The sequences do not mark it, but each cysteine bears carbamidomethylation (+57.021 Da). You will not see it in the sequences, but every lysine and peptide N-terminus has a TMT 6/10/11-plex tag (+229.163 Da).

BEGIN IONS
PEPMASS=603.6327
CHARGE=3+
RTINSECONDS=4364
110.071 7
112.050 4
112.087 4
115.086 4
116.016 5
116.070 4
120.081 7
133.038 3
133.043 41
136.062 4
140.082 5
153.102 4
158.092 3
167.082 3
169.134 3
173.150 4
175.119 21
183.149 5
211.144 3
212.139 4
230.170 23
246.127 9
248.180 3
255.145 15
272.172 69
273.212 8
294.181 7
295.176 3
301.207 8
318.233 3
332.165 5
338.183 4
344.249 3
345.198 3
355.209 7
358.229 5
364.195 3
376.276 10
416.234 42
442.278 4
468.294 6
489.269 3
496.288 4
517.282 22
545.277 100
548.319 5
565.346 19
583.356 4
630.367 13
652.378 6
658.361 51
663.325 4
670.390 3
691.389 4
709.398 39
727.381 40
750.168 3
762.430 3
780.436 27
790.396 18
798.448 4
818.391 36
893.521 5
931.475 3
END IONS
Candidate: ADEICIAGSPLT(+79.97)PR
Match confidence: high, 99%
Competing matches: -
PTMs: phosphorylation on T12 | Explained intensity: 76% | Bonds covered: 9 of 13 | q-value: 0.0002 | Neutral mass: 1807.876 Da | Stretches of unproven order: A7-S9, P10-T12
Marked peaks: 112.087 imm(R-NH3), 133.043 imm(C(cam)), 158.092 y1-NH3, 175.119 y1, 183.149 internal-PL-CO, 211.144 internal-PL, 230.170 whole tag, 255.145 y2-NH3, 272.172 y2, 273.212 a1, 301.207 b1, 332.165 y5 2+, 355.209 y3-H3PO4, 416.234 b2, 468.294 y4-H3PO4, 517.282 a3, 545.277 b3, 565.346 y5-H3PO4, 630.367 a4, 652.378 y6-H3PO4, 658.361 b4, 663.325 y5, 709.398 y7-H3PO4, 780.436 y8-H3PO4, 790.396 a5, 818.391 b5, 893.521 y9-H3PO4, 931.475 b6

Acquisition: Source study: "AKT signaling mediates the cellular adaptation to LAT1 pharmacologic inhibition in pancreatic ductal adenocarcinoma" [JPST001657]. The material is from Homo sapiens. Digested with trypsin. MS used: Q Exactive.